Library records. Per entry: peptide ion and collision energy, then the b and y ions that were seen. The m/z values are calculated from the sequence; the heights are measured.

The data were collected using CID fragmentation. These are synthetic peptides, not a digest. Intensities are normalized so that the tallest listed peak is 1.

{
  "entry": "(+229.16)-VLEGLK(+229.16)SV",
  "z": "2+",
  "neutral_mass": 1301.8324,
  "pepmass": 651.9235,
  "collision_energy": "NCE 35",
  "peak_mz": [974.608,861.524,741.471,732.482,675.460,628.387,593.384,571.365,562.376,549.868,487.808,442.323,431.266,366.744,338.234,329.239],
  "abundance": [0.71,0.36,0.14,0.61,0.06,0.39,0.88,0.49,0.18,1.00,0.01,0.25,0.01,0.01,0.01,0.41],
  "ion": ["y7","y6","b5","y5","y4","b4","b7 2+","b3","y3","b6 2+","y7 2+","b2","y6 2+","y5 2+","y4 2+","b1"]
}

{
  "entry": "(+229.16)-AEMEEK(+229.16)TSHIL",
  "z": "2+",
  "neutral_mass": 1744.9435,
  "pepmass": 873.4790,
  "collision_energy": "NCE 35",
  "peak_mz": [1445.751,1364.713,1316.708,1277.681,1185.668,1176.633,1056.625,927.582,819.376,807.932,751.390,723.379,690.333,682.860,658.858,639.344,588.820,570.325,561.290,528.816,469.277,430.250,382.245,301.207],
  "abundance": [0.01,0.03,0.05,0.02,0.03,0.03,0.04,0.05,0.06,0.81,1.00,0.01,0.08,0.11,0.03,0.05,0.03,0.02,0.03,0.01,0.01,0.05,0.01,0.02],
  "ion": ["y10","b8","y9","b7","y8","b6","y7","y6","b5","b10 2+","b9 2+","y10 2+","b4","b8 2+","y9 2+","b7 2+","b6 2+","y5","b3","y7 2+","y4","b2","y3","b1"]
}

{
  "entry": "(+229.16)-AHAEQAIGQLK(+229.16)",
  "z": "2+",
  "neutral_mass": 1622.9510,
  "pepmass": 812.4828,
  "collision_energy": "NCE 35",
  "peak_mz": [1323.758,1248.690,1186.699,1135.606,1115.662,1007.547,986.620,950.526,858.561,837.442,787.524,766.405,674.440,662.383,638.346,624.849,617.418,568.307,509.303,504.277,489.360,438.266,419.224,394.266,383.706,376.276,301.207],
  "abundance": [0.26,0.29,0.42,0.27,0.36,0.13,0.38,0.58,0.40,0.44,0.42,0.41,1.00,0.31,0.43,0.01,0.14,0.03,0.26,0.02,0.28,0.37,0.05,0.01,0.02,0.41,0.19],
  "ion": ["y10","b10","y9","b9","y8","b8","y7","b7","y6","b6","y5","b5","y4","y10 2+","b4","b10 2+","y3","b9 2+","b3","b8 2+","y2","b2","b6 2+","y5 2+","b5 2+","y1","b1"]
}

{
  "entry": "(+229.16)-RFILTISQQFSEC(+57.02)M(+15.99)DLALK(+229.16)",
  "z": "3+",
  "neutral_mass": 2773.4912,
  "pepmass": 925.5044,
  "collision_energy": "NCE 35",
  "peak_mz": [1679.932,1550.889,1463.857,1458.717,1316.789,1311.649,1224.617,1200.119,1188.730,1143.577,1121.587,1108.058,1095.574,1060.672,1051.516,1008.503,994.003,973.640,957.979,935.543,901.437,860.556,857.921,840.470,793.891,788.508,775.948,759.508,732.432,673.481,658.898,656.328,646.424,594.869,560.397,489.360,487.323,376.276],
  "abundance": [0.12,0.06,0.12,0.12,0.12,0.35,0.18,0.53,0.18,0.65,0.06,0.29,0.29,0.12,1.00,0.06,0.18,0.29,0.06,0.12,0.18,0.18,0.12,0.59,0.12,0.35,0.29,0.18,0.47,0.65,0.65,0.06,0.18,0.18,0.65,0.59,0.12,0.59],
  "ion": ["b12","b11","b10","y10","b9","y9","y8","b18 2+","b8","b17 2+","y17 2+","b16 2+","y7","b7","b15 2+","y15 2+","b14 2+","b6","y14 2+","y6","y13 2+","b5","y12 2+","b12 2+","y11 2+","y5","b11 2+","b4","b10 2+","y4","b9 2+","y9 2+","b3","b8 2+","y3","y2","b6 2+","y1"]
}

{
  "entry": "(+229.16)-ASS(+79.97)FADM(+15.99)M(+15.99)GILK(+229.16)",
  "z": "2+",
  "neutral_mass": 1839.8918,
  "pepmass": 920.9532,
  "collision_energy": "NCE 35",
  "peak_mz": [1465.631,1352.547,1286.669,1139.600,1068.563,1035.406,953.536,888.370,806.501,773.343,770.853,659.465,489.360,388.239,376.276,301.207],
  "abundance": [0.03,0.02,0.05,0.02,0.02,0.01,0.09,1.00,0.02,0.03,0.01,0.02,0.04,0.01,0.06,0.01],
  "ion": ["b11","b10","y9","y8","y7","b7","y6","b6","y5","b5","y11 2+","y4","y2","b2","y1","b1"]
}

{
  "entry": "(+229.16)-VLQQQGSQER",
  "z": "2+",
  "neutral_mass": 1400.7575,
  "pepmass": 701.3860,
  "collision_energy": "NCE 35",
  "peak_mz": [1227.653,1098.610,1073.533,970.552,960.449,883.520,832.391,826.498,576.274,570.381,537.270,519.252,480.728,442.323,432.220,416.699,329.239,304.162],
  "abundance": [0.39,0.11,1.00,0.16,0.40,0.29,0.33,0.39,0.25,0.63,0.02,0.09,0.04,0.50,0.04,0.03,0.75,0.04],
  "ion": ["b9","b8","y9","b7","y8","b6","y7","b5","y5","b3","y9 2+","y4","y8 2+","b2","y3","y7 2+","b1","y2"]
}

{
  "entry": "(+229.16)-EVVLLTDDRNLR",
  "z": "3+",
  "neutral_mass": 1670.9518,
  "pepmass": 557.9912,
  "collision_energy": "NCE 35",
  "peak_mz": [1115.617,1114.619,999.592,884.565,788.401,783.518,749.427,692.885,673.374,670.434,657.380,635.864,607.846,501.770,458.281,445.228,402.246,394.704,359.213,337.191,288.203,279.677,175.119],
  "abundance": [0.04,0.10,0.29,0.03,0.01,0.11,0.21,0.08,0.02,0.28,0.10,0.05,0.03,0.02,0.21,0.04,0.08,0.06,0.06,1.00,0.04,0.56,0.06],
  "ion": ["y9","b8","b7","b6","y6","b5","b11 2+","b10 2+","y5","b4","y11 2+","b9 2+","y10 2+","y8 2+","b2","y7 2+","y3","y6 2+","b1","y5 2+","y2","y4 2+","y1"]
}

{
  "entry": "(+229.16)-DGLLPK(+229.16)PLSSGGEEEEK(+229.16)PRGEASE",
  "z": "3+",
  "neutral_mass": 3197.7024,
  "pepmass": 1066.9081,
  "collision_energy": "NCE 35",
  "peak_mz": [1968.069,1906.883,1839.026,1819.851,1732.819,1709.984,1675.797,1618.776,1523.920,1489.733,1482.816,1466.898,1447.297,1427.764,1399.253,1360.691,1342.711,1292.834,1286.169,1276.215,1237.642,1231.648,1227.688,1102.605,1082.697,1049.059,1010.487,984.538,953.945,920.017,910.429,866.913,855.496,838.402,809.892,790.974,762.464,745.348,733.953,725.440,690.437,680.849,648.295,646.921,628.387,616.328,590.379,551.806,541.852,515.303,402.219,345.197],
  "abundance": [0.01,0.05,0.02,0.05,0.05,0.02,0.03,0.01,0.06,0.07,0.01,0.01,0.01,0.42,0.02,0.08,0.23,0.03,1.00,0.03,0.06,0.10,0.10,0.16,0.11,0.10,0.06,0.11,0.11,0.26,0.07,0.03,0.11,0.05,0.02,0.03,0.03,0.28,0.05,0.03,0.06,0.05,0.02,0.09,0.27,0.09,0.01,0.14,0.16,0.25,0.09,0.14],
  "ion": ["b15","y16","b14","y15","y14","b13","y13","y12","b11","y11","b22 2+","b10","b21 2+","y23 2+","y22 2+","y10","y21 2+","b8","y20 2+","b18 2+","y19 2+","y9","b17 2+","y8","b6","b16 2+","y17 2+","b15 2+","y16 2+","b14 2+","y15 2+","y14 2+","b13 2+","y13 2+","y12 2+","b12 2+","b11 2+","y7","b10 2+","b5","b9 2+","y10 2+","y6","b8 2+","b4","y9 2+","b7 2+","y8 2+","b6 2+","b3","b2","b1"]
}